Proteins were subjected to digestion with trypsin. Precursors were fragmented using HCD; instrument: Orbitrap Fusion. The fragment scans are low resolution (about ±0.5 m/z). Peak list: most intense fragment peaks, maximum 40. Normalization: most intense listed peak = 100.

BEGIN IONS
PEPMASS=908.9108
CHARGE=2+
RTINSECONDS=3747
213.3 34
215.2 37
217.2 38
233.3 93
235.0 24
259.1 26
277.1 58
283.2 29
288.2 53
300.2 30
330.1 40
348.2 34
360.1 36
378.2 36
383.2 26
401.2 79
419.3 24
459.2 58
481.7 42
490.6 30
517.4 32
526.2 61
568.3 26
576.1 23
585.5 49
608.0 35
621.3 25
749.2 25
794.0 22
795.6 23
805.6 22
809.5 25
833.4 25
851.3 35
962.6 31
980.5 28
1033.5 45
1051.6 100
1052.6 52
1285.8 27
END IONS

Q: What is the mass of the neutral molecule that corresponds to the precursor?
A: It is 1815.807 Da, since (m/z − 1.00728) × 2 gives that value.

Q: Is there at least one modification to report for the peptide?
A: Yes, the peptide carries oxidation on M1.

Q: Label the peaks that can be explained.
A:
233.3 y2
259.1 b2-H2O
277.1 b2
348.2 y3
360.1 b3-H2O
378.2 b3
419.3 y4
459.2 b4-H2O
621.3 b6
833.4 b8-H2O
851.3 b8
980.5 b9
1033.5 b10-H2O
1051.6 b10
1052.6 b10+i
1285.8 b12

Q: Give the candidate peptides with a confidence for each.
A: M(ox)ETVGSETEAYAIADTI
Certainty: 99%